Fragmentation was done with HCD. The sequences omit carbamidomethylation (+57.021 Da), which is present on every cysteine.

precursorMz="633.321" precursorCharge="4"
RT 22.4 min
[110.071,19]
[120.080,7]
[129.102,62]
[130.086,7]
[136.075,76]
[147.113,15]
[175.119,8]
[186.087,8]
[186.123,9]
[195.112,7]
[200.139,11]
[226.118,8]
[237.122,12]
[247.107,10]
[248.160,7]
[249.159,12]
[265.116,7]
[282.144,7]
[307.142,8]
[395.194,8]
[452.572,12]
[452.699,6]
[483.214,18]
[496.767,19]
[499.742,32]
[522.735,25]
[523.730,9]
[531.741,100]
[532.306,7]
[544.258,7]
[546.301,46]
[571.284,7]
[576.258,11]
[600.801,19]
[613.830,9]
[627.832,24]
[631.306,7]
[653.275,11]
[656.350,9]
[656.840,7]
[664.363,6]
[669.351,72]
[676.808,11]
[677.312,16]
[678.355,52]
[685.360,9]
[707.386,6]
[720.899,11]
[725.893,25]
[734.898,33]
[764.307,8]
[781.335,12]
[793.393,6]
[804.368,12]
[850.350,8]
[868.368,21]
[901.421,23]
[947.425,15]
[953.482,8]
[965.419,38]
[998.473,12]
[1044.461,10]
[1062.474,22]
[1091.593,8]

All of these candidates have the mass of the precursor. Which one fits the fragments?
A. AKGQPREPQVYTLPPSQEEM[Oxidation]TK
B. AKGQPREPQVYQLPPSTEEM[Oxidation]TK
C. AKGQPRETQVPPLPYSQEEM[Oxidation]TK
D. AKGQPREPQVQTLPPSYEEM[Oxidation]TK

Best fit: A

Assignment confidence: high, 99%
Explained peaks:
120.08,b3-H2O++
129.10,y1-H2O+
130.09,y1-NH3+
136.08,immonium Y
147.11,y1+
186.09,internal GQ
186.12,internal KG
195.11,internal PP
200.14,b2+
226.12,internal QP
237.12,internal YT-CO
247.11,internal YT-H2O
248.16,y2+
265.12,internal YT
282.14,internal PPS
395.19,y3+
452.57,b12+++
483.21,y8++
496.77,b9++
499.74,y9-CH4SO++
522.74,y9-H2O++
531.74,y9++
546.30,b10++
627.83,b11++
653.28,y5+
669.35,b12-H2O++
678.36,b12++
707.39,internal PREPQV
725.89,b13-H2O++
734.90,b13++
764.31,y6-NH3+
781.34,y6+
804.37,y7-CH4SO+
868.37,y7+
901.42,y8-CH4SO+
965.42,y8+
998.47,y9-CH4SO+
1044.46,y9-H2O+
1062.47,y9+
1091.59,b10+